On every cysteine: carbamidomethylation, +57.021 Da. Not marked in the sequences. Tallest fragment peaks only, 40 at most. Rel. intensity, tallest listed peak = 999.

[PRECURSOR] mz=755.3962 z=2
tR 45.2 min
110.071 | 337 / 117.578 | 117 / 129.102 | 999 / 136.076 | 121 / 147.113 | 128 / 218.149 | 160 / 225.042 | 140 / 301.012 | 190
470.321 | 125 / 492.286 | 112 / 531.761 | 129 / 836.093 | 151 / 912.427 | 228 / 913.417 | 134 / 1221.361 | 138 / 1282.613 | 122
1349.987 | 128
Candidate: KVWAIAYETTEAK (high, 90%)
Modifications: none; Elemental formula: C70H108N16O21; Mass error: -6.4 ppm; Explained intensity: 51%; Bonds covered: 4 of 12; Species: Nitrospira moscoviensis; Measured neutral mass: 1508.778 Da; Order taken from the database: K1-V2, W3-I5, A6-E11
Fragment ions:
129.102 → y1-H2O
136.076 → Imm-Y
147.113 → y1
218.149 → y2
912.427 → y8
1282.613 → y11

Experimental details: organism=Nitrospira moscoviensis. The sample: run type: fraction series; strain: M-1; genome: NZ_CP011801.1; material: cells; medium: NOB mineral salts medium with nitrite; setting: membrane bioreactor, steady state; extract: soluble protein fraction, high pH reversed-phase fractionated; fraction: high pH fraction 8. Digestion protease: trypsin. Instrument = Q Exactive.